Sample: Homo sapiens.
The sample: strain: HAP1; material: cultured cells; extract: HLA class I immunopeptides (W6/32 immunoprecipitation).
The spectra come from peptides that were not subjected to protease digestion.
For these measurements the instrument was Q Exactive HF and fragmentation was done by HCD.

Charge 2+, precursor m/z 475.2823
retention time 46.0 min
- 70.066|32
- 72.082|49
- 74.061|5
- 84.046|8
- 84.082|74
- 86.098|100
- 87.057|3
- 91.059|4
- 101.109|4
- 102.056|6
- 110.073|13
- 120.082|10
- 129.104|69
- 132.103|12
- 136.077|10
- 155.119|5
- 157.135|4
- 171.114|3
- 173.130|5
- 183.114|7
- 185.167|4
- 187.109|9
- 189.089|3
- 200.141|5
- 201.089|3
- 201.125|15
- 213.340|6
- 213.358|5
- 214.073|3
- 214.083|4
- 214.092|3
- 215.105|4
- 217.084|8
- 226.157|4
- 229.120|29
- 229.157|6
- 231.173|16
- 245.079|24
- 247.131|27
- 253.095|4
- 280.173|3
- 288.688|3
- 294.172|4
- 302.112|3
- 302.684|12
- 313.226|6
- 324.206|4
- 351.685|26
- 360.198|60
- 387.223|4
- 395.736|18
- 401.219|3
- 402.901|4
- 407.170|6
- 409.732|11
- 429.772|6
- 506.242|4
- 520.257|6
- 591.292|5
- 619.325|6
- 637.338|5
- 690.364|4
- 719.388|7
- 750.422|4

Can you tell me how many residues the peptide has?
The peptide is 9 residues long.

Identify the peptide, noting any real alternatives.
KAIGPHDVL (0.99)

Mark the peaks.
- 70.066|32 [Imm-P]
- 72.082|49 [Imm-V]
- 74.061|5 [?]
- 84.046|8 [?]
- 84.082|74 [Imm-K-NH3]
- 86.098|100 [Imm-L/I]
- 87.057|3 [?]
- 91.059|4 [?]
- 101.109|4 [a1]
- 102.056|6 [?]
- 110.073|13 [Imm-H]
- 120.082|10 [?]
- 129.104|69 [?]
- 132.103|12 [y1]
- 136.077|10 [?]
- 155.119|5 [?]
- 157.135|4 [?]
- 171.114|3 [IG internal]
- 173.130|5 [?]
- 183.114|7 [b2-NH3]
- 185.167|4 [?]
- 187.109|9 [DV-CO internal]
- 189.089|3 [?]
- 200.141|5 [b2]
- 201.089|3 [?]
- 201.125|15 [?]
- 213.340|6 [?]
- 213.358|5 [?]
- 214.073|3 [?]
- 214.083|4 [?]
- 214.092|3 [?]
- 215.105|4 [DV internal]
- 217.084|8 [?]
- 226.157|4 [?]
- 229.120|29 [?]
- 229.157|6 [?]
- 231.173|16 [y2]
- 245.079|24 [?]
- 247.131|27 [?]
- 253.095|4 [HD internal]
- 280.173|3 [?]
- 288.688|3 [?]
- 294.172|4 [b6-NH3 2+]
- 302.112|3 [?]
- 302.684|12 [b6 2+]
- 313.226|6 [b3]
- 324.206|4 [?]
- 351.685|26 [b7-NH3 2+]
- 360.198|60 [b7 2+]
- 387.223|4 [?]
- 395.736|18 [?]
- 401.219|3 [b8-NH3 2+]
- 402.901|4 [?]
- 407.170|6 [GPHD internal]
- 409.732|11 [b8 2+]
- 429.772|6 [?]
- 506.242|4 [?]
- 520.257|6 [?]
- 591.292|5 [?]
- 619.325|6 [y6-H2O]
- 637.338|5 [y6]
- 690.364|4 [?]
- 719.388|7 [b7]
- 750.422|4 [y7]

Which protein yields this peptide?
Splicing factor 3B subunit 1 (SF3B1, O75533), residues 1086 to 1094.